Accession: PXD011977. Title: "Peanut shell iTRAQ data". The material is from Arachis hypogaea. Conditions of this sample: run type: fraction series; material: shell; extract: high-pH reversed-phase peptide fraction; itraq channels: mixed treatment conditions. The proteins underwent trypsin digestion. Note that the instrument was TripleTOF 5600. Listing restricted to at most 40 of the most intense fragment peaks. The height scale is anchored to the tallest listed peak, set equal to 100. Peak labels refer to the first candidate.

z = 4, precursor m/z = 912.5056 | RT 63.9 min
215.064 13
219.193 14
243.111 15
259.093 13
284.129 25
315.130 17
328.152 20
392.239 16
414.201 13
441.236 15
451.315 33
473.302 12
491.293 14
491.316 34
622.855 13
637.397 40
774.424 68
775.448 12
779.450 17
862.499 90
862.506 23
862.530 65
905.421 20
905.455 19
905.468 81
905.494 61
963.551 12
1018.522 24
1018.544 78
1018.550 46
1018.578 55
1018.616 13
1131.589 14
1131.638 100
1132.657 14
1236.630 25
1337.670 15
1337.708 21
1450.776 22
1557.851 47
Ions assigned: b8 (1131.64), b6 (905.47), b5 (774.42), b13 (1557.85), b7 (1018.55), y2 (637.40), b2 (491.32), y1 (451.32), y8 (1236.63), y4 (862.51), y10 (1450.78), y9 (1337.71), internal NEA (315.13), b1 (392.24), b2-H2O (473.30), y5 (963.55)
Peptide: [iTRAQ8plex]-SVPADMLILAGNAIVNEAILTGESTPQWK[iTRAQ8plex] (prob. 0.99)
Modifications: an iTRAQ 8-plex tag on the N-terminus and an iTRAQ 8-plex tag on K29; Molecular formula: C149[13C]14H268N40[15N]2O49S; Monoisotopic mass: 3645.9901 Da; Mass error: +0.9 ppm; Backbone bonds with an ion: 14 of 28; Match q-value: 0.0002; Residues whose order the peaks leave open: P3-D5, L9-A13, I14-I19, G22-S24, P26-Q27